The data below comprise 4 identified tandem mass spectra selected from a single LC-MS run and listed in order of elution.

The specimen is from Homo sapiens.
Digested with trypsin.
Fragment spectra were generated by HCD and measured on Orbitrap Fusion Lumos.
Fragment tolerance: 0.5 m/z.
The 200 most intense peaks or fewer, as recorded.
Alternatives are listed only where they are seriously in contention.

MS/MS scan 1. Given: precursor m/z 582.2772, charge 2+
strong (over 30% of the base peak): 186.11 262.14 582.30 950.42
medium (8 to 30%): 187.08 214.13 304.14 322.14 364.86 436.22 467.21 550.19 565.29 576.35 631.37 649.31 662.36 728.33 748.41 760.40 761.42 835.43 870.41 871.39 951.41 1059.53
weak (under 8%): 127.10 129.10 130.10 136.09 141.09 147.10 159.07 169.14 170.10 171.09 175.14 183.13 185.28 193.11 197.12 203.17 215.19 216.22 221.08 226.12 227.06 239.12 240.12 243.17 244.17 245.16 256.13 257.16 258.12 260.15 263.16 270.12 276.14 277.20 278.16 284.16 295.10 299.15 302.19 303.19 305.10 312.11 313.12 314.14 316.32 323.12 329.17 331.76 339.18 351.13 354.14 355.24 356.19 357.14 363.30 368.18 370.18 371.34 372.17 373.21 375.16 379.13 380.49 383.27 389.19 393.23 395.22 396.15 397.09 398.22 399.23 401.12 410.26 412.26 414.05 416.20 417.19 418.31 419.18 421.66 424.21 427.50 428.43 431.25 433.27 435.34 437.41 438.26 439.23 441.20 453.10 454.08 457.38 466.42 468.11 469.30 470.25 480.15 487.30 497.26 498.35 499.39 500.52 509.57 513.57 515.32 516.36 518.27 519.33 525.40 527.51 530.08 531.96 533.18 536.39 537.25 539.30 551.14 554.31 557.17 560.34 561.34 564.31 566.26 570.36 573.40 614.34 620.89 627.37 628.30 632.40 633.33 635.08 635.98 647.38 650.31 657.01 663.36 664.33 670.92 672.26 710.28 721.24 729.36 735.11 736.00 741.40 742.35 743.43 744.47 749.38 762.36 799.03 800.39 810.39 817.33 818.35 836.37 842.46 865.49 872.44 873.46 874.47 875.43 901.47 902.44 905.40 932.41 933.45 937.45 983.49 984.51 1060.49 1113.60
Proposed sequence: NVDSVVNGTCR
How sure: 90%
Could also be: none in contention
Source protein: Titin (TTN, Q8WZ42)
Location: 5048-5058
Observed mass: 1162.540 Da
Identified fragments:
y(1)	175.14
a(2)	186.11
b(2)-NH3	197.12
b(2)	214.13
y(2)	278.16
b(3)-NH3	312.11
b(3)	329.17
y(3)	379.13
b(4)-H2O	398.22
b(4)	416.20
y(4)	436.22
y(4) 13C	437.41
b(5)-H2O	497.26
b(5)	515.32
y(5)	550.19
y(5) 13C	551.14
b(6)	614.34
y(6)	649.31
y(6) 13C	650.31
b(7)	728.33
b(7) 13C	729.36
y(7)	748.41
y(7) 13C	749.38
y(8)	835.43
y(8) 13C	836.37
y(9)-H2O	932.41
y(9)	950.42
y(9) 13C	951.41

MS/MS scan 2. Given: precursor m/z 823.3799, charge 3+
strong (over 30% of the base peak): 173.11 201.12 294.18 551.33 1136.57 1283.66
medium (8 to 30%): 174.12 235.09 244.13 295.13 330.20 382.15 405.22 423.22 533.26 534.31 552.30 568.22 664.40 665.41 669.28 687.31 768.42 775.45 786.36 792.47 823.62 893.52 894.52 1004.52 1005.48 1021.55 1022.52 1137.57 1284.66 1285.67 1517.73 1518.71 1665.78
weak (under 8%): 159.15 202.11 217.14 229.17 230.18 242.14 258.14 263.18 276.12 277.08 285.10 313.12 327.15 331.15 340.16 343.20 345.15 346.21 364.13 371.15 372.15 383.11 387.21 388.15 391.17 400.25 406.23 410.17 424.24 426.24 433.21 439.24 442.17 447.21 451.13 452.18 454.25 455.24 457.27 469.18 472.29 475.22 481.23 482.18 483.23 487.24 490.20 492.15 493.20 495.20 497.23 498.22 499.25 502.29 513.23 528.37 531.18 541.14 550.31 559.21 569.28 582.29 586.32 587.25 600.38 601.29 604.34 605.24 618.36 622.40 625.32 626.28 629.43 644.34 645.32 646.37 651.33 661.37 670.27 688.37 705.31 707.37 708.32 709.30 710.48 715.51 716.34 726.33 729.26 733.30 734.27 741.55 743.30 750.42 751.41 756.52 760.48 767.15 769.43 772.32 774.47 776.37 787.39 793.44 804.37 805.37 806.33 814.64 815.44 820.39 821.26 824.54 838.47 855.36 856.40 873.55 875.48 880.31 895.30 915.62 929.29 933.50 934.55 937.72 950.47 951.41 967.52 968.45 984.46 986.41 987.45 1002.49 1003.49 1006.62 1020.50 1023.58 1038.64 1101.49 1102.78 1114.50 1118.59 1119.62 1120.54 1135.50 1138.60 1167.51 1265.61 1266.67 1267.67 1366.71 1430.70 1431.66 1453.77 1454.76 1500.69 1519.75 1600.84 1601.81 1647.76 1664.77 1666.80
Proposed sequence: TVEGGSSSVFSM(+15.99)FDQTQIQEFK
How sure: 99%
Could also be: none in contention
Mods: oxidation on M12
Calculated mass: 2467.1213 Da
Precursor error: -1.4 ppm
Share of listed intensity explained: 48%
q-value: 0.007
Source protein: Myosin regulatory light chain 11 (MYL11, Q96A32)
Location: 10-31
Observed mass: 2467.118 Da
Order taken from the database: T1-V2, G5-S6, F21-K22
Identified fragments:
a(2)	173.11
b(2)	201.12
y(2)	294.18
b(3)	330.20
b(4)	387.21
y(3)-H2O	405.22
y(3)	423.22
b(5)-H2O	426.24
b(6)	531.18
y(4)-H2O	533.26
y(4)-NH3	534.31
y(4)	551.33
y(4) 13C	552.30
b(7)	618.36
y(5)	664.40
y(5) 13C	665.41
b(8)-H2O	687.31
b(8)	705.31
y(6)-H2O	774.47
y(6)-NH3	775.45
b(9)-H2O	786.36
b(9)-H2O 13C	787.39
y(6)	792.47
y(6) 13C	793.44
b(9)	804.37
y(7)	893.52
y(7) 13C	894.52
b(10)-H2O	933.50
b(10)-H2O 13C	934.55
b(10)	951.41
y(8)-NH3 or y(17)-NH3^2	1004.52
y(8)	1021.55
y(8) 13C	1022.52
y(9)-H2O	1118.59
y(9)	1136.57
y(9) 13C	1137.57
y(10)	1283.66
y(10) 13C	1284.66
y(11)	1430.70
y(11) 13C	1431.66
y(12)	1517.73
y(12) 13C	1518.71
y(13)	1664.77
y(13) 13C	1665.78

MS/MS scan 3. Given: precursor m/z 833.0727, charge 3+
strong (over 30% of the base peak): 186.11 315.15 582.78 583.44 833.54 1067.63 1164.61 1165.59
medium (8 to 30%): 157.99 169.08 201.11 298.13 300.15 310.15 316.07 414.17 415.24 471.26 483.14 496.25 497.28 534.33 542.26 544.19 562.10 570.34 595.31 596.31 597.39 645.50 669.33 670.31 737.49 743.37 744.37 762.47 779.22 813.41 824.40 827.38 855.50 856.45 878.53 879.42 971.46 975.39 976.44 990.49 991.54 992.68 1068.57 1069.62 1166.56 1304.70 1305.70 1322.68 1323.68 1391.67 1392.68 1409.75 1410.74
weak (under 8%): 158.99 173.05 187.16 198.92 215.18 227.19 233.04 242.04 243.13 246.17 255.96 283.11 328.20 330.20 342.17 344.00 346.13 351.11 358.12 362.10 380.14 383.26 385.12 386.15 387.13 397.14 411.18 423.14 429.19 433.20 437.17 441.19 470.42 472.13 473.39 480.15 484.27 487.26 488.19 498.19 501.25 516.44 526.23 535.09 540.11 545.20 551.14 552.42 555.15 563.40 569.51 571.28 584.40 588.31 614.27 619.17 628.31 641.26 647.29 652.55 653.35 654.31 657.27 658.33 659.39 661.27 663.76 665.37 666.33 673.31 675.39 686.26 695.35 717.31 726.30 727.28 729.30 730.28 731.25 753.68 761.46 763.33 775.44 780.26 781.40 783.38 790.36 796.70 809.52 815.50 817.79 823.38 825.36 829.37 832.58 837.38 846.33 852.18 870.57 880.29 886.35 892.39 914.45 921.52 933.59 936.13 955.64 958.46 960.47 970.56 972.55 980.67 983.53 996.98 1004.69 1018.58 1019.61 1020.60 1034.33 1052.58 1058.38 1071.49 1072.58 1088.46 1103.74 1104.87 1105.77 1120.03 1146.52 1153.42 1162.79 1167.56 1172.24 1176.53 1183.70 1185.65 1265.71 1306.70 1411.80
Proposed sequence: NAEVSLECELSGTPPFEVVWYK
How sure: 90%
Could also be: none in contention
Source protein: Titin (TTN, Q8WZ42)
Location: 6458-6479
Observed mass: 2496.196 Da
Identified fragments:
b(2)-NH3	169.08
b(2)	186.11
b(3)-NH3 or y(4)^2	298.13
y(2)	310.15
b(3)	315.15
b(4)	414.17
b(5)-H2O	483.14
y(3)	496.25
b(5)	501.25
y(8)^2	534.33
y(9)^2	582.78
y(4)	595.31
b(6)	614.27
b(7)	743.37
y(6)	823.38
prec-H2O^3	827.38
b(8)	846.33
y(7)	970.56
b(9)	975.39
y(8)	1067.63
y(8) 13C	1068.57
b(10)	1088.46
y(9)	1164.61
y(9) 13C	1165.59
y(10)	1265.71
y(11)-H2O	1304.70
y(11)-H2O 13C	1305.70
y(11)	1322.68
y(11) 13C	1323.68
y(12)-H2O	1391.67
y(12)-NH3	1392.68
y(12)	1409.75
y(12) 13C	1410.74

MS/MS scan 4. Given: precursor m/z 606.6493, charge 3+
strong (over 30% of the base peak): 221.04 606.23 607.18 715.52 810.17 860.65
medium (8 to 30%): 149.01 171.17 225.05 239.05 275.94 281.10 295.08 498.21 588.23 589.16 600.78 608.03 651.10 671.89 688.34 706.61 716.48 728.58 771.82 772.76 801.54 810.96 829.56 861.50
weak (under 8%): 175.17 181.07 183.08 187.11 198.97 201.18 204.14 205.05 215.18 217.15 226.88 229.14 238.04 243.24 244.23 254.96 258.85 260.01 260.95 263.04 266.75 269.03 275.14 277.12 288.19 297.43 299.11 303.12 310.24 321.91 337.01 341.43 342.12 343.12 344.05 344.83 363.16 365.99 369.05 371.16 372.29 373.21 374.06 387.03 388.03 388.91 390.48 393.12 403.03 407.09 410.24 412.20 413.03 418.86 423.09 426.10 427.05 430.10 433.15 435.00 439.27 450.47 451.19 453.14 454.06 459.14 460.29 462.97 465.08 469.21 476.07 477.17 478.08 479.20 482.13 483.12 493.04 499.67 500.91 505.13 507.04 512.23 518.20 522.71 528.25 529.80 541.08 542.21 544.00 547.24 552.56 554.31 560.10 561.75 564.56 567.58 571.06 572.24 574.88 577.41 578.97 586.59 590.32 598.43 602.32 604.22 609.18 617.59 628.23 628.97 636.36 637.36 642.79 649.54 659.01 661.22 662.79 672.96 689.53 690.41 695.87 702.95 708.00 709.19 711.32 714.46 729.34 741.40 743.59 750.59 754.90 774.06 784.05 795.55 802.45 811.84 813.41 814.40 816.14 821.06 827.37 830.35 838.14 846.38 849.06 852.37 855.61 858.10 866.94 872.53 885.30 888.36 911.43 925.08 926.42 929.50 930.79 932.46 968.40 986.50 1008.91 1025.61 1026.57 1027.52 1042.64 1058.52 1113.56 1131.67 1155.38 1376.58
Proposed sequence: CGDLEEELKIVTNNLK
How sure: 90%
Could also be: none in contention
Source protein: Tropomyosin beta chain (TPM2, P07951)
Location: 190-205
Observed mass: 1816.926 Da
Identified fragments:
y(2)	260.01
b(3)	275.94
y(5)^2	295.08
y(6)^2	344.83
y(3)	374.06
b(5)	518.20
y(10)^2	586.59
y(5)	589.16
y(5) 13C	590.32
prec-H2O^3	600.78
y(11)^2	651.10
y(6)	688.34
y(6) 13C	689.53
y(12)^2	715.52
y(13)^2	771.82
y(7)	801.54
y(7) 13C	802.45
y(14)^2	829.56
y(15)^2	858.10
y(8)	929.50
y(9)	1042.64